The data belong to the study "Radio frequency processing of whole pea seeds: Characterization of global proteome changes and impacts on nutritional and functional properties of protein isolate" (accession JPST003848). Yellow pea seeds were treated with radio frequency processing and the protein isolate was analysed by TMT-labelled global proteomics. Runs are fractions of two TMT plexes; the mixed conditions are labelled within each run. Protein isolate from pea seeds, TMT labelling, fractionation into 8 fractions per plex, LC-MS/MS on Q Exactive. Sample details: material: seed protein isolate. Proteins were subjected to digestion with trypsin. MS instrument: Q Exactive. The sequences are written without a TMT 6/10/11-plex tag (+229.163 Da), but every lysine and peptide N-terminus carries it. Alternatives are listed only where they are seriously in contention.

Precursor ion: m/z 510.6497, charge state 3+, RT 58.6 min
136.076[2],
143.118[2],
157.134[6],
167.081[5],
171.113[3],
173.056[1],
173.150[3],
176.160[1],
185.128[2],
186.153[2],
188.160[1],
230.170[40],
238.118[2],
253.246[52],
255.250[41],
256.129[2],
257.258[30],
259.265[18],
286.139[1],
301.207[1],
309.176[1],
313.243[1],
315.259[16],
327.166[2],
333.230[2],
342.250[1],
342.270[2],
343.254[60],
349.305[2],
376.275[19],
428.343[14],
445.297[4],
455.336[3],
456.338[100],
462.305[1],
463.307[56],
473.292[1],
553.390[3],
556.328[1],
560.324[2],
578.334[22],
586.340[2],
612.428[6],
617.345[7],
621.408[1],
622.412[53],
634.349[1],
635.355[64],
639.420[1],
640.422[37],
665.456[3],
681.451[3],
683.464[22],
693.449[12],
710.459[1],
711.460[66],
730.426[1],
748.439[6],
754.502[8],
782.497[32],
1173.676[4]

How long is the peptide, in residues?
Residue count: 11.

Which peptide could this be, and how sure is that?
#1 LIPSAALGDSK	secure, 99%

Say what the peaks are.
- 376.275: y1+ +K
- 463.307: y2+ +S
- 578.334: y3+ +D
- 635.355: y4+ +G
- 748.439: y5+ +L
- 343.254: b1+ +L
- 456.338: b2+ +I
- 553.390: b3+ +P
- 640.422: b4+ +S
- 711.460: b5+ +A
- 782.497: b6+ +A
- 445.297: y2-H2O+
- 560.324: y3-H2O+
- 617.345: y4-H2O+
- 309.176: y4-H2O++
- 730.426: y5-H2O+
- 622.412: b4-H2O+
- 693.449: b5-H2O+
- 315.259: a1+
- 428.343: a2+
- 612.428: a4+
- 683.464: a5+
- 754.502: a6+
- 143.118: internal LG-CO
- 157.134: internal AL-CO
- 171.113: internal LG
- 173.056: internal GD
- 185.128: internal AL
- 238.118: internal PSA-H2O
- 256.129: internal PSA
- 286.139: internal LGD
- 327.166: internal PSAA
- 230.170: tag ion